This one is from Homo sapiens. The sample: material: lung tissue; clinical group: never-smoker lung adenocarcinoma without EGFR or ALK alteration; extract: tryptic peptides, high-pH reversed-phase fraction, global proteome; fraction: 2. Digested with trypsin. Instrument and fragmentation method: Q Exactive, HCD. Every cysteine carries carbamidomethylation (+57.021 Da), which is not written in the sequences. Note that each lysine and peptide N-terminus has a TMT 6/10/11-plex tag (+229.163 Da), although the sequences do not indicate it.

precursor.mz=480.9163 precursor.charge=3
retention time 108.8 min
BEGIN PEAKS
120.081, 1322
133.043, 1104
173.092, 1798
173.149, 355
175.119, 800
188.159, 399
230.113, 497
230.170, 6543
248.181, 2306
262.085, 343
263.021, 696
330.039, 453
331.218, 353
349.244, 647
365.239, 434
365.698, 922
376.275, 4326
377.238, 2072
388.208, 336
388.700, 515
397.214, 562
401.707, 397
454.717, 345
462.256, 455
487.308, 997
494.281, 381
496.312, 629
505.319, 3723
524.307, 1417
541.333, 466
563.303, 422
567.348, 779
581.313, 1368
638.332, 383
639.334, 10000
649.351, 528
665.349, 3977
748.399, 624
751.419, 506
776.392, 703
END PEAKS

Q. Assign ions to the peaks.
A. {"y1": 376.275, "y2": 505.319, "y3": 665.349, "y4(2+)": 401.707, "b1": 377.238, "b2": 524.307, "b3": 639.334, "b4": 776.392, "b4(2+)": 388.700, "y2-18": 487.308, "a1": 349.244, "a2": 496.312, "a4": 748.399, "imm. F": 120.081, "imm. C(cam)": 133.043, "tag ion": 230.170}

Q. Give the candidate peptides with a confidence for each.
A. FFDHCEK (confident)

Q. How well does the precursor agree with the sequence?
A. The calculated m/z equals 480.9164; accordingly, the error equals -0.2 ppm.